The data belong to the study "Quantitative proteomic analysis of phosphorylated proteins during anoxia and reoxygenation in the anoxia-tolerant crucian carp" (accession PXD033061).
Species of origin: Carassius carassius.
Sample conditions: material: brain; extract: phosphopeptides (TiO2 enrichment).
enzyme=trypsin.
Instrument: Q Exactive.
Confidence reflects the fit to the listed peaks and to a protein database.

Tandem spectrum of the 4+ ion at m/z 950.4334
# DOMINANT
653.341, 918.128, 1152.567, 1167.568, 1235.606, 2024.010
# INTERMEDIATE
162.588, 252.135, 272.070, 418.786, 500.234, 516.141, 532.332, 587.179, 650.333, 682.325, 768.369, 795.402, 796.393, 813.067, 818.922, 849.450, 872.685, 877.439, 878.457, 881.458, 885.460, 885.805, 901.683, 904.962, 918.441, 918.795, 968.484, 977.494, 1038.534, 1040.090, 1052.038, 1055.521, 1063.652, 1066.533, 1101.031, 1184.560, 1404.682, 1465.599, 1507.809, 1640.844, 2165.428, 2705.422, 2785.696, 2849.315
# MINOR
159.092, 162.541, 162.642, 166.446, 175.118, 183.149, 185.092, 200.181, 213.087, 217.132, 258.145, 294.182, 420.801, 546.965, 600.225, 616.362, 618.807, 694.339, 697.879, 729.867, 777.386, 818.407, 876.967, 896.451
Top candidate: ESQLSHIKDEPPPLS(ph)PAPLT(ph)PAT(ph)PSSLDPFFSR
Confidence: fairly high
Alternative assignments: nothing close
Intensity explained: 48%
Peak assignments: 175.118 -> y1; 185.092 -> int PS; 213.087 -> int DP; 500.234 -> int PSSLD; 653.341 -> y5; 682.325 -> b6; 729.867 -> b13(2+); 768.369 -> y6; 777.386 -> b7-18; 795.402 -> b7; 881.458 -> y7; 904.962 -> b17-98(2+); 918.441 -> b16(2+); 968.484 -> y8; 1038.534 -> b9; 1055.521 -> y9; 1152.567 -> y10; 1167.568 -> b10; 1235.606 -> y11-98; 1640.844 -> b15-98